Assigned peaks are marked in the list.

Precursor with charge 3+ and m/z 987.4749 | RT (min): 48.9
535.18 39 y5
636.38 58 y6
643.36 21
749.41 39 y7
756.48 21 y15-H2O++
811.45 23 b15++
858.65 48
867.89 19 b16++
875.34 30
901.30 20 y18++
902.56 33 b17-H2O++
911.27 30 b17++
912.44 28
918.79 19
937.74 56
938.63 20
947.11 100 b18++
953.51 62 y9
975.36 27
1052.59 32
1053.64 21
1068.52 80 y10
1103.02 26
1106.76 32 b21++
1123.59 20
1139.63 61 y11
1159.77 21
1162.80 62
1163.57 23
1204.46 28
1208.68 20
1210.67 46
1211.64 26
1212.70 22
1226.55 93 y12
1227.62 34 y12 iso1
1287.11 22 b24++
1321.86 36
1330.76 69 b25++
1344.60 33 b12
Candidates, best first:
#1 YRLPSNVDQSALSCSLSADGM(+15.99)LTFSGPK - fairly high
Theoretical neutral mass: 2959.4056 Da
Share of listed intensity explained: 58%
Bond coverage: 12 of 27
Protein match: Alpha-crystallin A chain (Cryaa, P24623)
Precursor neutral mass: 2959.403 Da
Stretches of unproven order: Y1-S10, A11-L12, S13-S15, G20-M21, G26-K28

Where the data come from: Sample: Rattus norvegicus. Experimental condition: strain: Brown Norway; material: retina. Digest: trypsin. What were the spectra measured on? LTQ Orbitrap Velos. The fragment scans are low resolution (about ±0.5 m/z).